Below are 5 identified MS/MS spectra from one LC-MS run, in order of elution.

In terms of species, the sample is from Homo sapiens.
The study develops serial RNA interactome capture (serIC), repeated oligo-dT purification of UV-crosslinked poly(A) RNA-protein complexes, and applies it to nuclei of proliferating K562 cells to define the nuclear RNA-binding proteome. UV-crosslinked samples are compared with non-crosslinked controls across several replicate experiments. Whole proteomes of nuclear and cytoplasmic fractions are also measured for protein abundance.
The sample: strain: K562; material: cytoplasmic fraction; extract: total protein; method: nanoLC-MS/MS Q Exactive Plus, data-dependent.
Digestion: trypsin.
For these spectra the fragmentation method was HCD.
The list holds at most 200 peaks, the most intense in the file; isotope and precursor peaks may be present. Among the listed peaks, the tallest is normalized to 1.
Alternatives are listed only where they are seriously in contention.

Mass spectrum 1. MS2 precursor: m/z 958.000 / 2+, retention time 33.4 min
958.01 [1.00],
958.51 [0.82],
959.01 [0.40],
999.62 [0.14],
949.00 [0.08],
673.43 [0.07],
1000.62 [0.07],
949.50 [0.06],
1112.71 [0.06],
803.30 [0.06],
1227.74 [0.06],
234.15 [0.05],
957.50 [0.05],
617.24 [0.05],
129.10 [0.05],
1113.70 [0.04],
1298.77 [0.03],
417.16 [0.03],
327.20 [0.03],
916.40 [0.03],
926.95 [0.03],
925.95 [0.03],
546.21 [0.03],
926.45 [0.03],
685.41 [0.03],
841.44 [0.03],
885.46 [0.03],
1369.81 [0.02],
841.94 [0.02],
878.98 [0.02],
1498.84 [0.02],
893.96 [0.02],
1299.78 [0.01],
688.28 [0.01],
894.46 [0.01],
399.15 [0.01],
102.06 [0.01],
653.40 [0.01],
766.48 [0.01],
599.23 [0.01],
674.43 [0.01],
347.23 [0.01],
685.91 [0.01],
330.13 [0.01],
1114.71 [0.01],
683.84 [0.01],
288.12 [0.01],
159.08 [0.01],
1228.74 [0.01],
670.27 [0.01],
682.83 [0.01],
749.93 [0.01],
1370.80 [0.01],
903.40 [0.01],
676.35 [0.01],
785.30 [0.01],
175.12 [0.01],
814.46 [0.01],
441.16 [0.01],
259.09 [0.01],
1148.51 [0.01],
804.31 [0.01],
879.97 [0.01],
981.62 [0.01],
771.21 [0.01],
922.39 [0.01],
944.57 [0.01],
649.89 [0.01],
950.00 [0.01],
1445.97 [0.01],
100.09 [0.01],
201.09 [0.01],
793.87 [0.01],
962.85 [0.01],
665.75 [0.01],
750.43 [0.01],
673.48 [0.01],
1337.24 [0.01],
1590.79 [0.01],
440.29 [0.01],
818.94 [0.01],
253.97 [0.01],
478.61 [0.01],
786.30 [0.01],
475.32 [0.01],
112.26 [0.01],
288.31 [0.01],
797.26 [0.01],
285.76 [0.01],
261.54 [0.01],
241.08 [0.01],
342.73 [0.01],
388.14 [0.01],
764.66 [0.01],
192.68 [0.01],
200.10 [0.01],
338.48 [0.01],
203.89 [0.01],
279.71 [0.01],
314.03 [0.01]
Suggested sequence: SAEEEAADLPTKPTKISK [90%]
Bond coverage: 12 of 17
Species: Homo sapiens
Peak assignments:
102.06 → E immonium
129.10 → y1-H2O
159.08 → b2
201.09 → internal AE
234.15 → y2
241.08 → internal EE-H2O
259.09 → internal EE
288.12 → b3
327.20 → internal PTK
330.13 → internal AEE
347.23 → y3
388.14 → internal EEE
399.15 → b4-H2O
417.16 → b4
440.29 → internal LPTK
475.32 → y4
546.21 → b5
599.23 → b6-H2O
617.24 → b6
649.89 → y12^2
653.40 → internal PTKPTK
670.27 → b7-H2O
673.43 → y6
674.43 → y6 13C
685.41 → y13^2
685.91 → y13^2 13C
688.28 → b7
749.93 → y14^2
750.43 → y14^2 13C
785.30 → b8-H2O
786.30 → b8-H2O 13C
803.30 → b8
804.31 → b8 13C
814.46 → y15^2
841.44 → b16^2
841.94 → b16^2 13C
878.98 → y16^2
916.40 → b9
949.00 → parent-H2O^2
949.50 → parent-H2O^2 13C
950.00 → parent-H2O^2 13C2
958.01 → parent^2
958.51 → parent^2 13C
959.01 → parent^2 13C2
981.62 → y9-H2O
999.62 → y9
1000.62 → y9 13C
1112.71 → y10
1113.70 → y10 13C
1114.71 → y10 13C2
1227.74 → y11
1228.74 → y11 13C
1298.77 → y12
1299.78 → y12 13C
1369.81 → y13
1370.80 → y13 13C
1498.84 → y14

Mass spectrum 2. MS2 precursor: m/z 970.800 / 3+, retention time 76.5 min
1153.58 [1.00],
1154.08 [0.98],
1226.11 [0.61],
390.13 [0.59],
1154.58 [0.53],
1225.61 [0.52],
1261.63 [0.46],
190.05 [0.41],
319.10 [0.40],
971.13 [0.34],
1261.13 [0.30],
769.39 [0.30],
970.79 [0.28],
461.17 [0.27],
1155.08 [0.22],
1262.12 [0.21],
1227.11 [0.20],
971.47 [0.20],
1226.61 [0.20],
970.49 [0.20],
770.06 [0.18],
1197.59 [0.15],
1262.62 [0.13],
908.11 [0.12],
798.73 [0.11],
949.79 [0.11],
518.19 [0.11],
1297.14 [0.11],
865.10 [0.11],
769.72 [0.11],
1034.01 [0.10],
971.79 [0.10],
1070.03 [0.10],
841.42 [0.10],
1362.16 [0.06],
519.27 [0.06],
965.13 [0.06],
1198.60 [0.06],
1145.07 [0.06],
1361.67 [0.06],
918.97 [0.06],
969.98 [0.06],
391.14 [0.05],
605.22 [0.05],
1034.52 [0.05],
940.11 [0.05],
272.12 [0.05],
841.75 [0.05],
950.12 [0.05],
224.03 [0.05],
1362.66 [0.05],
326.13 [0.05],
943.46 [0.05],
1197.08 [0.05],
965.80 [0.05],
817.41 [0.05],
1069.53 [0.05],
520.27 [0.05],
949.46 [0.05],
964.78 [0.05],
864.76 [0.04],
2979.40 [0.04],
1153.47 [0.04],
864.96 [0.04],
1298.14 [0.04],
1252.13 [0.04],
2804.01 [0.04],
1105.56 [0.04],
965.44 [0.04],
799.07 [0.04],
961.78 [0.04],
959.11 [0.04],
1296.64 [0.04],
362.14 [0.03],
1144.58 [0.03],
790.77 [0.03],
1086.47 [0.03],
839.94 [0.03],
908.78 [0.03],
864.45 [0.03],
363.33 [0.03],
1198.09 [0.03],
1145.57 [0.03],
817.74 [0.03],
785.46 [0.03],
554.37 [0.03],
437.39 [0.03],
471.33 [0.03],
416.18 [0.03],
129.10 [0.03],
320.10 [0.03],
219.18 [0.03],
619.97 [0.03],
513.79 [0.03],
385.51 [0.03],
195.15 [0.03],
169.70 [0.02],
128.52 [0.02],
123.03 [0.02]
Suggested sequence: (ac)-M(ox)EAAGSPAATETGKYIASTQRPDGTWR [90%]
Bond coverage: 11 of 26
Species: Homo sapiens
Peak assignments:
190.05 → b1
272.12 → internal EAA
319.10 → b2
320.10 → b2 13C
326.13 → b3-CH4SO
362.14 → a3
390.13 → b3
391.14 → b3 13C
461.17 → b4
518.19 → b5
519.27 → y4
605.22 → b6
839.94 → y14^2
864.76 → y25^3
865.10 → y25^3 13C
918.97 → y16^2
949.46 → parent-CH4SO^3
949.79 → parent-CH4SO^3 13C
950.12 → parent-CH4SO^3 13C2
964.78 → parent-H2O^3
970.79 → parent^3
971.13 → parent^3 13C
971.47 → parent^3 13C2
1034.01 → y18^2
1034.52 → y18^2 13C
1069.53 → y19^2
1070.03 → y19^2 13C
1144.58 → y21-H2O^2
1145.07 → y21-NH3^2
1145.57 → y21-NH3^2 13C
1153.58 → y21^2
1154.08 → y21^2 13C
1154.58 → y21^2 13C2
1155.08 → y21^2 13C3
1225.61 → y23^2
1226.11 → y23^2 13C
1226.61 → y23^2 13C2
1227.11 → y23^2 13C3
1252.13 → y24-H2O^2
1261.13 → y24^2
1261.63 → y24^2 13C
1262.12 → y24^2 13C2
1262.62 → y24^2 13C3
1296.64 → y25^2
1297.14 → y25^2 13C

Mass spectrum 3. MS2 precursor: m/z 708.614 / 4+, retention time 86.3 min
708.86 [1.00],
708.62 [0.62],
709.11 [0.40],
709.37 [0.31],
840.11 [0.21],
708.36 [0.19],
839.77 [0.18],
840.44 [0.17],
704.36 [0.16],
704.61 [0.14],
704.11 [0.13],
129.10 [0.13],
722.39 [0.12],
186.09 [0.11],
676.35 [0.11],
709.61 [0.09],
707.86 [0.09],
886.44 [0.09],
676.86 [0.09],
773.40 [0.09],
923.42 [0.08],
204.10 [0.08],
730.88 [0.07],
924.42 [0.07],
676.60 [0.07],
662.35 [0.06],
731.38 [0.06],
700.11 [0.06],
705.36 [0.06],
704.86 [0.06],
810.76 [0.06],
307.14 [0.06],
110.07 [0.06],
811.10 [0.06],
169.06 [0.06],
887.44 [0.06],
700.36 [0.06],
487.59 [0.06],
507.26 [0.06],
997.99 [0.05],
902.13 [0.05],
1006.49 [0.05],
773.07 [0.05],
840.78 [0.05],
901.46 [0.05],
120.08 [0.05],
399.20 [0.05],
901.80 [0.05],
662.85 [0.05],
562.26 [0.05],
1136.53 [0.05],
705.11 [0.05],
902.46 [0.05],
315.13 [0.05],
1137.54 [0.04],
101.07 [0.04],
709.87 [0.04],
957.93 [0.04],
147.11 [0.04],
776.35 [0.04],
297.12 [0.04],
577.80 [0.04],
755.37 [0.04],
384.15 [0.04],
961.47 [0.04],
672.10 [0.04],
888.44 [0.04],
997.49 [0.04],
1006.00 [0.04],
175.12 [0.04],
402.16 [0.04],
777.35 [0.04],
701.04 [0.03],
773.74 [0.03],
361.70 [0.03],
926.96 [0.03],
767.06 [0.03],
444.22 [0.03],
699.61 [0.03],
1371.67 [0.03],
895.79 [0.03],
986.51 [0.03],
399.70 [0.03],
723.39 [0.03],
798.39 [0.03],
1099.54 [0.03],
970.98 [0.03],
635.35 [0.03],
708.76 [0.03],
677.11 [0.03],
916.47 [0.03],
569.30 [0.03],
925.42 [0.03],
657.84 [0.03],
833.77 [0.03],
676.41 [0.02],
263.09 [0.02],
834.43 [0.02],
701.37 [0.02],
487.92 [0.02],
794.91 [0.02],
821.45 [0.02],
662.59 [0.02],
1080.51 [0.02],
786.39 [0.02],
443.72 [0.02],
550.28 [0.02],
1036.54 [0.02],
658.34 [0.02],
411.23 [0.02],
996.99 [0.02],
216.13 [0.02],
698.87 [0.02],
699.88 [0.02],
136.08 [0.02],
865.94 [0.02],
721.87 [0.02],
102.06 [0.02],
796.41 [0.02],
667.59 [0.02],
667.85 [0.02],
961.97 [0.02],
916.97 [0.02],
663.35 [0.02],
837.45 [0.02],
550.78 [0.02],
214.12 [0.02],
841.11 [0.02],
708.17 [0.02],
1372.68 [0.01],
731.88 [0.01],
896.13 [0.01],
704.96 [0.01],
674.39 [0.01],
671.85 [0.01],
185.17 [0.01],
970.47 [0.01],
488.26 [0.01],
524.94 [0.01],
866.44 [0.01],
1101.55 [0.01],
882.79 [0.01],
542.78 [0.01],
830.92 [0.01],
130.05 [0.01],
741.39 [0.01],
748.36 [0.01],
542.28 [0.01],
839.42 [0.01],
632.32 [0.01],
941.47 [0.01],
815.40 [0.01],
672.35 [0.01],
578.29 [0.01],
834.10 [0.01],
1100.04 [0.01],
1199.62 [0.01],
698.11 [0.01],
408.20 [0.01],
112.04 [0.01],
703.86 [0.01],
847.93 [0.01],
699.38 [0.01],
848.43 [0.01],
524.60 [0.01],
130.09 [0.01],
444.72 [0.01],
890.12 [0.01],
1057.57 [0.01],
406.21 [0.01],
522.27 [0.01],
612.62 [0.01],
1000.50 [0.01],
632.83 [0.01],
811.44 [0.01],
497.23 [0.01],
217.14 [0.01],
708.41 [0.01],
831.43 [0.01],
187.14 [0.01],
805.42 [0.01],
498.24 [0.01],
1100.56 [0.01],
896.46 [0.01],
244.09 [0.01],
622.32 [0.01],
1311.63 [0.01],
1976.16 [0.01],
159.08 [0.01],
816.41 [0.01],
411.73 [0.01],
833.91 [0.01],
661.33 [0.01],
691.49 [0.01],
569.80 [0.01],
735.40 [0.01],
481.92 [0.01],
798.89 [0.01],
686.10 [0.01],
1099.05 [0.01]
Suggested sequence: (ac)-SGQSLTDRITAAQHSVTGSAVSKTVC(cam)K [99%]
Bond coverage: 23 of 26
Species: Homo sapiens
Peak assignments:
101.07 → Q immonium
102.06 → a1
110.07 → H immonium
129.10 → y1-H2O
130.05 → b1
130.09 → y1-NH3
147.11 → y1
159.08 → a2
169.06 → b2-H2O
186.09 → internal GQ
216.13 → internal SK
297.12 → b3-H2O
307.14 → y2
315.13 → b3
361.70 → y6^2
384.15 → b4-H2O
402.16 → b4
406.21 → y3
411.23 → y7^2
411.73 → y7^2 13C
444.22 → b8^2
444.72 → b8^2 13C
487.59 → y14^3
487.92 → y14^3 13C
488.26 → y14^3 13C2
497.23 → b5-H2O
507.26 → y4
542.28 → b10-H2O^2
542.78 → b10-H2O^2 13C
569.30 → y11^2
569.80 → y11^2 13C
577.80 → b11-H2O^2
578.29 → b11-H2O^2 13C
622.32 → b12^2
635.35 → y5
662.35 → y13^2
662.85 → y13^2 13C
663.35 → y13^2 13C2
676.35 → y26^4
676.60 → y26^4 13C
676.86 → y26^4 13C2
677.11 → y26^4 13C3
701.04 → y20^3
704.11 → parent-H2O^4
704.36 → parent-NH3^4
704.61 → parent-NH3^4 13C
704.86 → parent-NH3^4 13C2
705.11 → parent-NH3^4 13C3
708.62 → parent^4
708.86 → parent^4 13C
709.11 → parent^4 13C2
709.37 → parent^4 13C3
721.87 → y14-H2O^2
722.39 → y6
723.39 → y6 13C
730.88 → y14^2
731.38 → y14^2 13C
731.88 → y14^2 13C2
773.07 → y22^3
773.40 → y22^3 13C
773.74 → y22^3 13C2
786.39 → y15-NH3^2
794.91 → y15^2
798.39 → b15^2
798.89 → b15^2 13C
810.76 → y23^3
811.10 → y23^3 13C
811.44 → y23^3 13C2
821.45 → y7
839.42 → b16-NH3^2
839.77 → y24^3
840.11 → y24^3 13C
840.44 → y24^3 13C2
840.78 → y24^3 13C3
847.93 → b16^2
848.43 → b16^2 13C
865.94 → y17^2
866.44 → y17^2 13C
895.79 → b26^3
896.13 → b26^3 13C
896.46 → b26^3 13C2
901.46 → y26^3
901.80 → y26^3 13C
902.13 → y26^3 13C2
916.47 → y18^2
916.97 → y18^2 13C
926.96 → b18^2
961.47 → b19-H2O^2
961.97 → b19-H2O^2 13C
970.47 → b19^2
970.98 → b19^2 13C
996.99 → b20-H2O^2
997.49 → b20-NH3^2
997.99 → b20-NH3^2 13C
1000.50 → b9
1006.00 → b20^2
1006.49 → b20^2 13C
1036.54 → y10
1099.05 → b22^2
1101.55 → b10
1371.67 → b13
1372.68 → b13 13C

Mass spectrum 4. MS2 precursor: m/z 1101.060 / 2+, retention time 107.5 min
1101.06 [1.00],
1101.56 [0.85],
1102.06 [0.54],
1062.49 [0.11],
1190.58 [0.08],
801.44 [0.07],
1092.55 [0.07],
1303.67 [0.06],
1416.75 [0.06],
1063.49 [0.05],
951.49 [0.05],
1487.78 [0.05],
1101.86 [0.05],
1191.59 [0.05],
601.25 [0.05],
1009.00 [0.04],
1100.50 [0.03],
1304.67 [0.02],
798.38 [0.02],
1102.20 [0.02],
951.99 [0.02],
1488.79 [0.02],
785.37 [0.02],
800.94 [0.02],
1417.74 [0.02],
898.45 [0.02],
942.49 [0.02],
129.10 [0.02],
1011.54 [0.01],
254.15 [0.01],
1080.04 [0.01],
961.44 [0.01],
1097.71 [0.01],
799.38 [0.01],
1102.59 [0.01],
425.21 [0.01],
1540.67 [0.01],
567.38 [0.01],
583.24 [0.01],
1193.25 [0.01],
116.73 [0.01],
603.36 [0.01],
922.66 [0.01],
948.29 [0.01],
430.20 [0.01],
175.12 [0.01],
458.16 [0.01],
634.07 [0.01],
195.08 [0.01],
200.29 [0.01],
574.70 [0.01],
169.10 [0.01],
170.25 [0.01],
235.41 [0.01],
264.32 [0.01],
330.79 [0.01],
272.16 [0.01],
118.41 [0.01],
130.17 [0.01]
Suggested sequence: ALDEGDIALLKTYGQSTYSR [99%]
Bond coverage: 12 of 19
Species: Homo sapiens
Peak assignments:
175.12 → y1
272.16 → a3
425.21 → y3
583.24 → b6-H2O
601.25 → b6
785.37 → b8
798.38 → y7
799.38 → y7 13C
800.94 → y14^2
898.45 → b9
951.49 → y17^2
951.99 → y17^2 13C
961.44 → y8
1009.00 → y18^2
1011.54 → b10
1062.49 → y9
1063.49 → y9 13C
1092.55 → parent-NH3^2
1101.06 → parent^2
1101.56 → parent^2 13C
1102.06 → parent^2 13C2
1190.58 → y10
1191.59 → y10 13C
1303.67 → y11
1304.67 → y11 13C
1416.75 → y12
1417.74 → y12 13C
1487.78 → y13
1488.79 → y13 13C

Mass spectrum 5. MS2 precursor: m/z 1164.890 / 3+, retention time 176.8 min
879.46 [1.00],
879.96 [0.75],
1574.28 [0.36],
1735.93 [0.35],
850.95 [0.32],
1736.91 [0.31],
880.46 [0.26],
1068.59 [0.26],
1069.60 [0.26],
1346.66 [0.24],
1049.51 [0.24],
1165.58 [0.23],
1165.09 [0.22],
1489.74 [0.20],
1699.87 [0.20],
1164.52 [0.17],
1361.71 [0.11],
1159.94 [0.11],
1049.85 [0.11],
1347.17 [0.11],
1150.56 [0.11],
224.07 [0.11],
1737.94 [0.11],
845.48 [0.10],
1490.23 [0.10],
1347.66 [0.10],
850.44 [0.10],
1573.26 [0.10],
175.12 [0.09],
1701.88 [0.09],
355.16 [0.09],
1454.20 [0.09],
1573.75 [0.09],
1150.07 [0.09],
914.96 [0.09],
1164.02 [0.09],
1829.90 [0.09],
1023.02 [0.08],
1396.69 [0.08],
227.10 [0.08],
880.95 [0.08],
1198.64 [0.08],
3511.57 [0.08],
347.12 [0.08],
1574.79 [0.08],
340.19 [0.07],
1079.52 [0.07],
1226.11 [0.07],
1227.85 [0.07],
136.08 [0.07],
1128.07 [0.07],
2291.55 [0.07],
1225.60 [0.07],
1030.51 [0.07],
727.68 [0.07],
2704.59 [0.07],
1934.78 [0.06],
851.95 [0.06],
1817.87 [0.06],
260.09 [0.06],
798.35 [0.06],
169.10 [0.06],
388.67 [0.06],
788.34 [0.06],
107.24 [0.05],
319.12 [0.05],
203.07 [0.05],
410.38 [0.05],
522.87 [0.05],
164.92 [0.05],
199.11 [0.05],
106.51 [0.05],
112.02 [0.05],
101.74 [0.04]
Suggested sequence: GSDSPAADVEIEYVTEEPEIYEPN(deam)FIFFKR [90%]
Bond coverage: 12 of 29
Species: Homo sapiens
Peak assignments:
136.08 → Y immonium
175.12 → y1
260.09 → b3
319.12 → a4
340.19 → internal PEI
347.12 → b4
355.16 → internal PAAD
850.95 → y13^2
1030.51 → y16^2
1198.64 → y9
1226.11 → y19^2
1361.71 → y10
1396.69 → y22^2
1454.20 → y23^2
1489.74 → y24^2
1829.90 → y14